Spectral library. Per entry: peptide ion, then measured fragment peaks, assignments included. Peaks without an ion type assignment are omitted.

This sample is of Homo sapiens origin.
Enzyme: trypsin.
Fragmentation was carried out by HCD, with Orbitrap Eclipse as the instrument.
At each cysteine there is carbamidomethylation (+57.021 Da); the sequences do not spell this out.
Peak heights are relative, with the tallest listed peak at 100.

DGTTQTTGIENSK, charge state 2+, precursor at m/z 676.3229
(101.071 12) imm Q;
(129.102 26) y1-H2O;
(130.086 19) y1-NH3;
(145.061 10) a2;
(147.113 23) y1;
(159.076 10) internal GT;
(173.056 26) b2;
(175.108 9) internal TT-CO;
(185.092 45) internal TT-H2O;
(203.103 10) internal TT;
(212.103 16) internal TQ-H2O;
(216.135 11) y2-H2O;
(230.113 38) internal TQ;
(234.145 38) y2;
(246.109 19) a3;
(256.093 54) b3-H2O;
(274.103 40) b3;
(331.161 26) y3-NH3;
(348.188 60) y3;
(357.140 51) b4-H2O;
(459.220 25) y4-H2O;
(477.230 58) y4;
(480.243 12) y9-H2O^2+;
(485.200 8) b5-H2O;
(590.315 12) y5;
(647.337 69) y6;
(748.384 64) y7;
(831.424 9) y8-H2O;
(832.411 8) y8-NH3;
(849.432 100) y8;
(959.477 12) y9-H2O;
(960.466 36) y9-NH3;
(977.487 16) y9;
(1078.538 19) y10
Estimated confidence: confident

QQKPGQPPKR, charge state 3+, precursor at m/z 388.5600
(101.071 18) a1;
(155.082 7) internal PG;
(175.119 31) y1;
(195.113 6) internal PP;
(200.637 4) y3^2+;
(226.155 6) internal KP;
(239.114 17) b2-H2O;
(240.098 9) b2-NH3;
(249.163 34) y4^2+;
(261.638 4) b5-NH3^2+;
(283.140 16) internal PGQ;
(304.679 5) y5-NH3^2+;
(323.207 8) internal PPK;
(367.209 7) b3-H2O;
(381.716 8) y7-NH3^2+;
(382.556 22) parent-H2O^3+;
(383.244 5) y3-NH3;
(390.230 28) y7^2+;
(400.267 49) y3;
(411.234 4) internal QKPG;
(454.278 6) y8^2+;
(480.291 5) y4-NH3;
(497.320 100) y4;
(522.266 8) b5-NH3;
(539.294 8) b5;
(649.339 5) b6-H2O;
(665.372 5) y6-NH3;
(682.399 11) y6;
(779.454 11) y7
Estimated confidence: confident

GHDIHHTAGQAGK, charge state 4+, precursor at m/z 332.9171
(101.071 5) imm Q;
(110.072 72) imm H;
(129.102 100) y1-H2O;
(130.086 33) y1-NH3;
(147.113 37) y1;
(167.093 11) a2;
(186.124 15) y2-H2O;
(195.088 26) b2;
(204.134 31) y2;
(275.171 14) y3;
(310.115 13) b3;
(349.162 16) b6^2+;
(386.204 13) y4-NH3;
(390.681 14) b7-H2O^2+;
(399.686 15) b7^2+;
(443.224 9) y5-NH3;
(532.264 5) a5;
(560.257 13) b5
Estimated confidence: confident

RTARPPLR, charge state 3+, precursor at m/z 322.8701
(112.087 36) imm R-NH3;
(157.108 11) y1-H2O;
(158.092 16) y1-NH3;
(175.119 93) y1;
(183.149 9) internal PL-CO;
(211.144 7) internal PL;
(234.637 12) b4-NH3^2+;
(241.129 5) b2-NH3;
(241.658 34) y4^2+;
(243.151 67) b4^2+;
(258.156 16) b2;
(283.164 13) b5-NH3^2+;
(288.203 15) y2;
(291.677 32) b5^2+;
(301.198 16) a3;
(312.166 6) b3-NH3;
(316.866 6) parent-H2O^3+;
(317.194 46) parent-NH3^3+;
(329.193 41) b3;
(340.203 6) b6^2+;
(355.227 15) y6^2+;
(368.229 11) y3-NH3;
(385.256 74) y3;
(396.746 15) b7^2+;
(397.241 7) y7-NH3^2+;
(405.751 55) y7^2+;
(426.245 12) internal TARP;
(464.298 6) y4-H2O;
(465.281 13) y4-NH3;
(468.268 37) b4-NH3;
(482.308 100) y4;
(692.419 6) y6-NH3;
(793.469 6) y7-NH3
Estimated confidence: confident

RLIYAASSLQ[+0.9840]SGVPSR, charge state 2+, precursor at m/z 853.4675
(112.087 17) imm R-NH3;
(136.076 73) imm Y;
(157.108 37) y1-H2O;
(175.119 79) y1;
(253.166 22) b2-NH3;
(270.193 16) b2;
(342.177 68) y3-NH3;
(359.205 29) y3;
(602.325 44) y6;
(844.460 48) y8;
(844.958 100) parent-NH3^2+;
(1089.549 14) y11;
(1104.606 21) b10;
(1160.592 17) y12;
(1319.736 35) a13;
(1323.656 18) y13;
(1347.726 24) b13;
(1549.820 18) y15
Estimated confidence: confident